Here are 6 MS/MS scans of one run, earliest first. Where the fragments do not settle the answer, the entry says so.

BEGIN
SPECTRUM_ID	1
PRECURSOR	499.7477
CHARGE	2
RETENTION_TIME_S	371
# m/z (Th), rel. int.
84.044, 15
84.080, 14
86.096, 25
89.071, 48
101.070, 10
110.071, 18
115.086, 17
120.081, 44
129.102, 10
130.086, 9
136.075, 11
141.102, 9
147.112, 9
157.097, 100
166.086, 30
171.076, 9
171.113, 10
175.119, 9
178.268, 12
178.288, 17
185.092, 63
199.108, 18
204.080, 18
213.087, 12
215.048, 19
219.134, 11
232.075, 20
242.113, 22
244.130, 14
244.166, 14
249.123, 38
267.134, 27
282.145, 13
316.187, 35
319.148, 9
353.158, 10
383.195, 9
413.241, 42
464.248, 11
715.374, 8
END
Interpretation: APDSGGLPER
Estimated confidence: about even, 40%
Measured neutral mass: 997.481 Da
Ion assignments:
imm E-H2O 84.044
imm L/I 86.096
a2 141.102
y1 175.119
y7 715.374

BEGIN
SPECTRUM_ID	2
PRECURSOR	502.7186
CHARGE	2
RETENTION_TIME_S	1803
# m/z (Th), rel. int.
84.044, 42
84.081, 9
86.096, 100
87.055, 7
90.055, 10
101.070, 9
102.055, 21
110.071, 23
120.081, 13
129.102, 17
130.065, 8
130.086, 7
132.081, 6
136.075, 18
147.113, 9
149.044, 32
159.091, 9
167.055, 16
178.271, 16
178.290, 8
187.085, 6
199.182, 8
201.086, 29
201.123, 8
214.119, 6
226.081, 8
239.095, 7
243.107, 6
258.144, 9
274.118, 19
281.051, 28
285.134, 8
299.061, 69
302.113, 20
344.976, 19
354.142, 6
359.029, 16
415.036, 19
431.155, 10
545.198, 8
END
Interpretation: DWENQLEA
Estimated confidence: about even, 45%
Measured neutral mass: 1003.423 Da
Ion assignments:
imm E-H2O 84.044
imm L/I 86.096
imm N 87.055
y1 90.055
imm Q 101.070
imm E 102.055
imm W 159.091
y2-H2O 201.086
a2 274.118
b2 302.113
b3 431.155
b4 545.198

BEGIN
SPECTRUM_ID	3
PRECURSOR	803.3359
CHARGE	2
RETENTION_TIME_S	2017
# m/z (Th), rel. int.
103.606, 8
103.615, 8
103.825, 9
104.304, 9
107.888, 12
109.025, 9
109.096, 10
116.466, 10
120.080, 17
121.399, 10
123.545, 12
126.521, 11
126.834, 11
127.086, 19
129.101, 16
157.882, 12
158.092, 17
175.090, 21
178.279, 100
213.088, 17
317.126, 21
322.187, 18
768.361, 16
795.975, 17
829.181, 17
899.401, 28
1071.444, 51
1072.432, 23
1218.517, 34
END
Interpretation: AMNAFGDMTSEEFR
Estimated confidence: highly likely, 90%
Modifications: none
Explained intensity: 40%
Organism: Homo sapiens
Measured neutral mass: 1604.657 Da
Ion assignments:
imm F 120.080
y1-NH3 158.092
a2 175.090
b3 317.126
y2 322.187
y6 768.361
y7 899.401
y9 1071.444
y10 1218.517

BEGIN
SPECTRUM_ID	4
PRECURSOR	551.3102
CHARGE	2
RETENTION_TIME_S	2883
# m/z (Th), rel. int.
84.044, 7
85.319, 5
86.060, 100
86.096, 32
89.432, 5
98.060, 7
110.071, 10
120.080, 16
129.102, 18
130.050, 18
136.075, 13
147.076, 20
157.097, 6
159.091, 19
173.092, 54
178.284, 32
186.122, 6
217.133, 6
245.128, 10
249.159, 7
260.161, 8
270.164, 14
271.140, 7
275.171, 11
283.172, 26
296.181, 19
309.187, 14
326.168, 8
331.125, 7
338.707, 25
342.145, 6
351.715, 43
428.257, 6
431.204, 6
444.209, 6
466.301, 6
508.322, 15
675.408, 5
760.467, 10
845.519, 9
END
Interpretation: SNEILTAIIQ
Estimated confidence: more likely than not, 75%
Measured neutral mass: 1100.606 Da
Ion assignments:
imm E-H2O 84.044
imm L/I 86.096
y1-NH3 130.050
y1 147.076
y2 260.161
b3 331.125
b4 444.209

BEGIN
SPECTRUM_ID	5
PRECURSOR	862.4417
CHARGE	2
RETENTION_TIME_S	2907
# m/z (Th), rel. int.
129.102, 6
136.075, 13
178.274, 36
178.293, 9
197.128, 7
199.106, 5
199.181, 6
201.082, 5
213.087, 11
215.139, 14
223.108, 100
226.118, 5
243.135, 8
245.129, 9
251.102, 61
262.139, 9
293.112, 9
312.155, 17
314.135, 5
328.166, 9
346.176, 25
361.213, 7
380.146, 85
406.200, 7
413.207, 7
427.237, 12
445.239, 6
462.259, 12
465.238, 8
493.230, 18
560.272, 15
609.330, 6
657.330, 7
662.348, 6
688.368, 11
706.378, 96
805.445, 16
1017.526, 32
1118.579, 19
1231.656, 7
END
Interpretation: SYEIITPDVPFTVDK
Estimated confidence: almost certain, 99%
Modifications: none
Explained intensity: 89%
Organism: Homo sapiens
Measured neutral mass: 1722.869 Da
Ion assignments:
y1-H2O 129.102
imm Y 136.075
internal VP 197.128
internal TP 199.106
internal PD 213.087
internal IT 215.139
a2 223.108
internal EI 243.135
internal PF 245.129
b2 251.102
y2 262.139
internal YE 293.112
internal PDV 312.155
internal TPD 314.135
internal PFT-H2O 328.166
internal PFT 346.176
y3 361.213
b3 380.146
internal YEI 406.200
internal TPDV 413.207
y4 462.259
a4 465.238
b4 493.230
internal PFTVD 560.272
y5 609.330
internal PDVPFT 657.330
y6-H2O 688.368
y6 706.378
y7 805.445
y9 1017.526
y10 1118.579
y11 1231.656

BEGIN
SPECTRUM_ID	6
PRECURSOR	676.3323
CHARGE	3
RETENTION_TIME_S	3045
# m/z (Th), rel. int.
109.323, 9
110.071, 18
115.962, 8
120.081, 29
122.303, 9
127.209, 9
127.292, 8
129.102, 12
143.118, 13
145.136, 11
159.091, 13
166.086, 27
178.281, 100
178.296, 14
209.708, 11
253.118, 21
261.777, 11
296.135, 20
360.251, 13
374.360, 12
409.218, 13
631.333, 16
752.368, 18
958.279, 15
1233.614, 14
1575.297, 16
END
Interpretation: SAHLLPEHIFDGEGLASSF
Estimated confidence: highly likely, 90%
Modifications: none
Explained intensity: 32%
Organism: Homo sapiens
Measured neutral mass: 2025.975 Da
Ion assignments:
imm H 110.071
imm F 120.081
y1 166.086
y2 253.118
b3 296.135
b4 409.218
b14 2+ 752.368

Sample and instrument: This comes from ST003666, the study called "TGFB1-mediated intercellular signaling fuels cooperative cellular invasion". Derived from Homo sapiens. Sample conditions: material: conditioned medium; strain: leader subpopulation. Proteolytic enzyme: trypsin. Acquisition: HCD on Thermo Orbitrap Fusion Lumos Tribrid.